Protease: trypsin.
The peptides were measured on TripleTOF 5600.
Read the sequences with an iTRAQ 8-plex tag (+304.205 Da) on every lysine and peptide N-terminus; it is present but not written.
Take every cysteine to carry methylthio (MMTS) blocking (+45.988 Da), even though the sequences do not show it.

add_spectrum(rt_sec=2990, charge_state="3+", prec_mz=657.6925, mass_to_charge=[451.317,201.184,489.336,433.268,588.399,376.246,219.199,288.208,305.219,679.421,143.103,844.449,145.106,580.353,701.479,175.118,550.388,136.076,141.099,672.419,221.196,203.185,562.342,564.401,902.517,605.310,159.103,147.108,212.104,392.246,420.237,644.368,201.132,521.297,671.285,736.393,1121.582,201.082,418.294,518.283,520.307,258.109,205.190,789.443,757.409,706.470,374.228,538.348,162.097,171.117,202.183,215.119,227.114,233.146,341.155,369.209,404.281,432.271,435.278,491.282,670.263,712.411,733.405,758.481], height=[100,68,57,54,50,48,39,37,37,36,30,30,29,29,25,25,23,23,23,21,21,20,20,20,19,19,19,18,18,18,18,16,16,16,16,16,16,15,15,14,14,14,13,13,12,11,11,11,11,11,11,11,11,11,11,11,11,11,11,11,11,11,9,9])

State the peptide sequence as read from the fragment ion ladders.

Precursor m/z = 657.6925, charge = 3+, neutral mass = 1970.056 Da.

Starting from water plus a proton (19.018), the y series reads from the C-terminus:
y1 451.317: +432.299 = K(+304.21)
y2 564.401: +113.084 = L/I
y3 679.421: +115.020 = D
y 1121.582: +442.161 = a gap (residues unknown)
Last y ion to whole peptide (MH+): 849.48 = a gap (residues unknown)

b ladder (N-terminus first), start = proton (1.007):
b1 376.246: +375.239 = A with the terminal +304.21
b2 489.336: +113.090 = L/I
b3 588.399: +99.063 = V
b4 701.479: +113.080 = L/I

Between the cleavages of b 701.479 and y 1121.582, by the precursor mass: 149.01 = C(+45.99)

What the steps support is ALVLC<gap 442.161>DLK; they leave the rest open. Read L as L or I.

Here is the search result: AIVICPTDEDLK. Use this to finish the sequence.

442.161 = PTDE (calculated 442.170)
Calculated mass 1970.068 Da; observed 1970.056 Da.

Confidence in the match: 99%
Interpreted peaks: 451.317 is y(1) | 489.336 is b(2) | 588.399 is b(3) | 376.246 is b(1) | 679.421 is y(3) | 701.479 is b(4) | 564.401 is y(2) | 671.285 is int(PTDEDL) | 1121.582 is y(7)